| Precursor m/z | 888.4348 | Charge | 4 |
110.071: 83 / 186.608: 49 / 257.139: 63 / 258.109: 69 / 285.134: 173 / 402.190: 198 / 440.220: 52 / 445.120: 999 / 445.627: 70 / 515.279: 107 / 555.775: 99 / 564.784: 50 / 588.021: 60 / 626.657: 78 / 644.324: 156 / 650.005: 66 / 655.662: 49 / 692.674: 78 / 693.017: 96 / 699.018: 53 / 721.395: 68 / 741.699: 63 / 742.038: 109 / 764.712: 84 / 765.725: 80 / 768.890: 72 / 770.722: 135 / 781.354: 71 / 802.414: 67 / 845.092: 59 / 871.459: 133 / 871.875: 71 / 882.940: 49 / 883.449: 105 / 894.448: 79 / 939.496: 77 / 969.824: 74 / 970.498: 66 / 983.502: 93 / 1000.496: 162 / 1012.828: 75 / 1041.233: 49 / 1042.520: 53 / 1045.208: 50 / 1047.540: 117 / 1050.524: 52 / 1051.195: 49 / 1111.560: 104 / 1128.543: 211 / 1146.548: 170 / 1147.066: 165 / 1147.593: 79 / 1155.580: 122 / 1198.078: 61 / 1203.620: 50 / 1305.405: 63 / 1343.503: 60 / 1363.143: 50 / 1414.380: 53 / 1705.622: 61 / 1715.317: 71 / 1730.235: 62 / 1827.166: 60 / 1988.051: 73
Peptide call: HFAATGK[+8.0142]PLFSSHM[+15.9949]IDLSEESLQENIEIC[+57.0215]SK[+8.0142] (highly likely, 90%)
Modified residues: a heavy SILAC label on K7, oxidation on M14, carbamidomethylation on C29 and a heavy SILAC label on K31; Mass error: +0.3 ppm; Share of listed intensity explained: 46%; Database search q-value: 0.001; Protein match: Fructose-bisphosphate aldolase class 2 (fbaA, P0AB72); Location: 130-160; Species: Escherichia coli; Neutral mass: 3549.710 Da; Residues the ladder does not order: H1-F2, A3-K7, P8-M14, I15-D16, N25-I26, C29-K31
Fragment assignments: y3 = 402.19, y4 = 515.28, y5 = 644.32, y7 = 871.46, y8 = 1000.50, y9 = 1128.54, y9²⁺ = 564.78, b2 = 285.13, b7 = 721.40, b14²⁺ = 768.89, b16²⁺ = 882.94, b17²⁺ = 939.50, b17³⁺ = 626.66, b18³⁺ = 655.66, b19²⁺ = 1047.54, b20³⁺ = 741.70, b21²⁺ = 1155.58, b21³⁺ = 770.72, b26³⁺ = 969.82, b27³⁺ = 1012.83, b28³⁺ = 1050.52, y9-H2O²⁺ = 555.78, b21-H2O²⁺ = 1146.55, b21-NH3²⁺ = 1147.07, a2 = 257.14, imm H = 110.07, b20³⁺ isotope = 742.04

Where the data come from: The analysed material came from Escherichia coli. SILAC-labelled E. coli lysates were enriched for proteins binding immobilised promoter DNA versus scrambled DNA, digested and analysed by LC-MS/MS on an LTQ Orbitrap Elite. Peptides were produced with trypsin as the protease. The instrument in this experiment was LTQ Orbitrap Elite; ions were fragmented by HCD.